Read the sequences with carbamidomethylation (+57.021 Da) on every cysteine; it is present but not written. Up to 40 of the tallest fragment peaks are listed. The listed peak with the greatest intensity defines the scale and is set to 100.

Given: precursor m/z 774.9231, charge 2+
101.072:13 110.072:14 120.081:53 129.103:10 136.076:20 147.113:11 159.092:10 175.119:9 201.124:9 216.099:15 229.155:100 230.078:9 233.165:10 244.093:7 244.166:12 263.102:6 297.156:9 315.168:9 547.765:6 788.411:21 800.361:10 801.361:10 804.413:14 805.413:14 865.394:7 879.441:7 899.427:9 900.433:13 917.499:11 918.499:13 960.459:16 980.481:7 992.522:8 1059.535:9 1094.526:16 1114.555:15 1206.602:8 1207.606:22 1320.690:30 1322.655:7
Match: SGALGSQELHNILPL
Match confidence: 85%
Alternatives: other, 15%
Chemical formula: C68H113N19O22 | Mass error: +0.6 ppm | Explained intensity: 37% | Specificity: one end was not made by the enzyme | Residues the ladder does not order: S1-A3, L4-H10, P14-L15
Marked peaks:
229.155 y2
216.099 b3
980.481 b10
1094.526 b11
547.765 b11++
1207.606 b12
1320.690 b13
101.072 imm Q
110.072 imm H

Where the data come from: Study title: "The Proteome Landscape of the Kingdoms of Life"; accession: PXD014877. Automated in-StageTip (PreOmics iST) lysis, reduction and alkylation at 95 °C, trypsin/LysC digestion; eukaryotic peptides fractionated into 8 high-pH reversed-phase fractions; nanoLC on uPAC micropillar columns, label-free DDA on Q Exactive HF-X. The sample: organism: Gallus gallus; fraction: high-pH fraction 7. Digested with trypsin. Fragmentation mode: HCD.